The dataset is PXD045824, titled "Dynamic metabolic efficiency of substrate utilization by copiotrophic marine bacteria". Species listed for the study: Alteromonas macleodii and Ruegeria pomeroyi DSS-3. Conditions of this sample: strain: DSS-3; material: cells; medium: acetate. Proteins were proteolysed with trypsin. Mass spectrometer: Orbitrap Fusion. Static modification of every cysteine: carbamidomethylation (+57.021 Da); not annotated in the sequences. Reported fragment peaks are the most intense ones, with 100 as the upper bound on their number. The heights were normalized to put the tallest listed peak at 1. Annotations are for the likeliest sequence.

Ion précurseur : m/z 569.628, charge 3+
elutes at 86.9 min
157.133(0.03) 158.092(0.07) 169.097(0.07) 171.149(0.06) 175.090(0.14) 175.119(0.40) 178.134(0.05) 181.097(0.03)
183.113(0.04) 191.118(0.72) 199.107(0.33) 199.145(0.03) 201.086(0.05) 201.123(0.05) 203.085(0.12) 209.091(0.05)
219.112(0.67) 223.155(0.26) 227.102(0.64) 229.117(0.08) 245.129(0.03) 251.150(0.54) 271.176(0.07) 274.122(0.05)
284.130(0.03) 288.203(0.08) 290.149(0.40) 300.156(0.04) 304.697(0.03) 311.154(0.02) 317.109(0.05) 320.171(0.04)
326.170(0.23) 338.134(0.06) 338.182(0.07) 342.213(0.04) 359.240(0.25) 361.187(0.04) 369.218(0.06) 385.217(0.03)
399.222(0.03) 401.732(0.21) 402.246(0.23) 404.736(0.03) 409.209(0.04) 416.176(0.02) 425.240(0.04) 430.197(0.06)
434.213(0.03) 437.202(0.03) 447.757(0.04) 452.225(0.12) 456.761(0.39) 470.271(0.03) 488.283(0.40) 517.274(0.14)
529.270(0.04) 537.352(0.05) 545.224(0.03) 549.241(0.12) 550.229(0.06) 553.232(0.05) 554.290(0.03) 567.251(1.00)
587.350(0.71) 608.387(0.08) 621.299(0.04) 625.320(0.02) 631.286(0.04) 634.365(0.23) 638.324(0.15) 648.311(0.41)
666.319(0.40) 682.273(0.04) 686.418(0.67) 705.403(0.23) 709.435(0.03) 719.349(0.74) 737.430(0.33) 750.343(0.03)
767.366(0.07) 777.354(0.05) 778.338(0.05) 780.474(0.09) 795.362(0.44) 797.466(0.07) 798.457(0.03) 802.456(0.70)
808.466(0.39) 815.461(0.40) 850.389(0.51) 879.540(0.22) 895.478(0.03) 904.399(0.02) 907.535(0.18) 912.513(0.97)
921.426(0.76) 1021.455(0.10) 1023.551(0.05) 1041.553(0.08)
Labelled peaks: b5 (567.251) | y8 (912.513) | y5 (587.350) | y6 (686.418) | int(EP) (227.102) | b2 (251.150) | b7 (795.362) | b6-18 (648.311) | y4 (488.283) | y7 (815.461) | y1 (175.119) | b6 (666.319) | y8(2+) (456.761) | int(EP-28) (199.107) | a2 (223.155) | y3 (359.240) | int(VEP) (326.170) | a6 (638.324) | b5-18 (549.241) | b4 (452.225) | b9 (1021.455) | y9 (1041.553) | y2 (288.203) | int(VE) (229.117) | y1-17 (158.092) | y2-17 (271.176) | a7 (767.366) | b3 (338.182) | b5-17 (550.229) | int(VV-28) (171.149) | b7-18 (777.354) | int(LS) (201.123) | b7-17 (778.338) | int(SND) (317.109) | y9-18 (1023.551) | int(EA) (201.086) | int(EP-18) (209.091) | int(VEA) (300.156) | b3-18 (320.171) | int(PEVV) (425.240) | y8-18(2+) (447.757) | int(LS-18) (183.113) | y3-17 (342.213) | y8-17 (895.478) | int(VV) (199.145) | b5(2+) (284.130) | b4-18 (434.213) | y4-18 (470.271) | int(VVEA) (399.222) | int(PEVVEA) (625.320) | int(SNDV) (416.176)
Top hit: HLSNDVEPEVVEALR
Chance of being right: 0.99
Other possibilities: none close
Modifications: none | Molecular formula: C73H119N21O26 | Bonds covered: 13 of 14 | Species: Ruegeria pomeroyi | Measured neutral mass: 1705.862 Da | Order not shown by the fragments: H1-L2
Further peaks fit a co-eluting peptide: RPLVAAEAVPAGGFVVR, charge 3, m/z 570.33; its peaks: b5 (537.352) | b6 (608.387) | y6 (634.365) | y7 (705.403) | b7 (737.430) | y8 (802.456) | b8 (808.466) | b9 (907.535)